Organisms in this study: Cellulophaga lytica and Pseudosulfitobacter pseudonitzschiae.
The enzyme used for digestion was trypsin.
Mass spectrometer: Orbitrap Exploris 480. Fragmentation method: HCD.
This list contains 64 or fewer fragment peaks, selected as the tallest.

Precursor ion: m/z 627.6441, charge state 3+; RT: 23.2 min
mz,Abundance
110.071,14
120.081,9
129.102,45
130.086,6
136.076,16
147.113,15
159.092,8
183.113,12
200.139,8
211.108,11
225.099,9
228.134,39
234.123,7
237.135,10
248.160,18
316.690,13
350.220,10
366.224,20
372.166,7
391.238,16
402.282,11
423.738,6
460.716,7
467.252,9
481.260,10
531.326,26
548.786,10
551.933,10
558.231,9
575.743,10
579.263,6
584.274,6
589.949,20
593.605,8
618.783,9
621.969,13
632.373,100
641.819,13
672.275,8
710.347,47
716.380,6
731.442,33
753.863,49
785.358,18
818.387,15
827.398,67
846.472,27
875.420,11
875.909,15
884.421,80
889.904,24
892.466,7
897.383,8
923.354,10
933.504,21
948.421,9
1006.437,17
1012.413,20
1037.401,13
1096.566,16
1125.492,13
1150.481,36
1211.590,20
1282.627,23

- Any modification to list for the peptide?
  The answer is no.

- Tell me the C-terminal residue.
  That is lysine (K).

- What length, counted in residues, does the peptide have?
  The peptide is 16 residues long.

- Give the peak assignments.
  y1 +K 147.113, y3 +RV 402.282, y4 +E 531.326, y5 +T 632.373, y5(2+) 316.690, y6 +V 731.442, y6(2+) 366.224, y7 +D 846.472, y7(2+) 423.738, y8 +S 933.504, y8(2+) 467.252, y9 +Y 1096.566, y9(2+) 548.786, y10 +D 1211.590, y11 +A 1282.627, y11(2+) 641.819, y12(2+) +H 710.347, y13(2+) +S 753.863, y14(2+) +F 827.398, y14(3+) 551.933, y15(2+) +N 884.421, y15(3+) 589.949, b2 +IN 228.134, b7 785.358, b8 +Y 948.421, b10 +SD 1150.481, b10(2+) 575.743, y1-18 129.102, y1-17 130.086, y15-18(2+) 875.420, y15-17(2+) 875.909, b2-17 211.108, a2 200.139, prec-17(3+) 621.969, int SH 225.099, int FSH 372.166, immonium H 110.071, immonium F 120.081, immonium Y 136.076

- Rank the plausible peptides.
  INFSHADYSDVTERVK - 99%